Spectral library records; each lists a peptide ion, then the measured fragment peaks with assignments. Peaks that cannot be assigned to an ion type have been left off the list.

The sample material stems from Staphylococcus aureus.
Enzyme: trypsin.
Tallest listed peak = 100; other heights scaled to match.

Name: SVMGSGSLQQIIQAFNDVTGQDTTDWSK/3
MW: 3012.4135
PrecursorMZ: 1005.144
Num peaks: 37
219.112 7 int AF
234.145 19 y2
242.150 23 int LQ
262.119 5 int FN
313.188 7 int IQA
329.143 8 int NDV
370.210 7 int LQQ
377.146 15 int FND
420.223 27 y3
444.189 11 b5-H2O
448.184 7 int AFND
483.291 7 int LQQI
535.253 16 y4
588.250 9 b7-H2O
636.303 18 y5
737.350 25 y6
847.397 15 b9
852.365 30 y7
958.445 14 b10-NH3
975.454 27 b10
980.437 11 y8
1037.453 70 y9
1070.520 17 b11-H2O
1088.552 28 b11
1138.500 100 y10
1201.614 16 b12
1237.572 29 y11
1329.697 10 b13
1330.688 10 b13+i
1352.599 27 y12
1400.707 9 b14
1449.613 9 y13-NH3
1466.636 32 y13
1596.707 11 y14-NH3
1613.721 14 y14
1684.744 14 y15
1795.781 11 y16-NH3
Probability correct: 0.99